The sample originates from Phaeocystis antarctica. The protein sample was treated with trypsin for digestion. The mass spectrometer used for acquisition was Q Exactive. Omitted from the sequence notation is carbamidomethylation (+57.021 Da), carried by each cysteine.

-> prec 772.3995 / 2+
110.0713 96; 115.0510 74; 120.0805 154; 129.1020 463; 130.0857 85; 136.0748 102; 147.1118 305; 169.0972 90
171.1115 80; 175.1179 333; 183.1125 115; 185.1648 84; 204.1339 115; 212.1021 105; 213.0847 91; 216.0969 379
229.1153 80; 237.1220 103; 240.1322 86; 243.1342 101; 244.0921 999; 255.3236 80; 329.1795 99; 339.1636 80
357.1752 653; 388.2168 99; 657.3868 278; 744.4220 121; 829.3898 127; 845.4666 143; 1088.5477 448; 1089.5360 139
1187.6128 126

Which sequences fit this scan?
NELVNETSPNLSVK
Estimated confidence: 0.99

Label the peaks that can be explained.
{"b2": 244.09, "b3": 357.18, "y1-H2O": 129.10, "y10": 1088.55, "a2": 216.10, "y1": 147.11, "y6": 657.39, "y8": 845.47, "y11": 1187.61, "y7": 744.42, "PN internal": 212.10, "EL internal": 243.13, "a3": 329.18, "y1-NH3": 130.09, "b3-H2O": 339.16}

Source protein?
DNA-directed RNA polymerase (rpoC2, G9FID0), residues 233 to 246.

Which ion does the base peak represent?
The m/z 244.0921 peak is b2, meaning the first 2 residues (NE), charge 1+.

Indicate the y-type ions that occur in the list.
y1, y6, y7, y8, y10 and y11.

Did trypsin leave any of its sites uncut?
Zero missed sites.